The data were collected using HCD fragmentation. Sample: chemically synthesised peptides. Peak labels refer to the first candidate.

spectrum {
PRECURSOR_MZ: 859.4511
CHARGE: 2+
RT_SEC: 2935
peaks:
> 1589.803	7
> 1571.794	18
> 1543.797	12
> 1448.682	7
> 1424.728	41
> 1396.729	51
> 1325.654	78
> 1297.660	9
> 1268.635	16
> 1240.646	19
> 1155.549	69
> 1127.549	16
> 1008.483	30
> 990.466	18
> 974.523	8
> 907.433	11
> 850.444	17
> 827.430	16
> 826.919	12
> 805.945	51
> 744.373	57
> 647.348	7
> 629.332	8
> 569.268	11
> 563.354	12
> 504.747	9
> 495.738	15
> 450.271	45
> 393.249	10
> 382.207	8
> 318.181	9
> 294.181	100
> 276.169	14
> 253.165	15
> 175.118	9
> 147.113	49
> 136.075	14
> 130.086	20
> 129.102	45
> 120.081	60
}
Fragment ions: y1+ at 147.11, y2+ at 294.18, y3+ at 393.25, y4+ at 450.27, y5+ at 563.35, b6+ at 744.37, b7+ at 907.43, b8+ at 1008.48, b8++ at 504.75, b9+ at 1155.55, b10+ at 1268.64, b11+ at 1325.65, b12+ at 1424.73, b13+ at 1571.79, y1-H2O+ at 129.10, y1-NH3+ at 130.09, y2-H2O+ at 276.17, b2-NH3+ at 253.17, b3-NH3+ at 382.21, b8-H2O+ at 990.47, b8-H2O++ at 495.74, b9-H2O++ at 569.27, a9+ at 1127.55, a10+ at 1240.65, a11+ at 1297.66, a12+ at 1396.73, a13+ at 1543.80, precursor-H2O++ at 850.44, internal-FIG at 318.18, immonium F at 120.08, immonium Y at 136.08
Match: IREVMDYTFIGVFK
Est. probability: 99%
Modifications: none
Chemical formula: C81H124N18O21S
Mass error: -1.9 ppm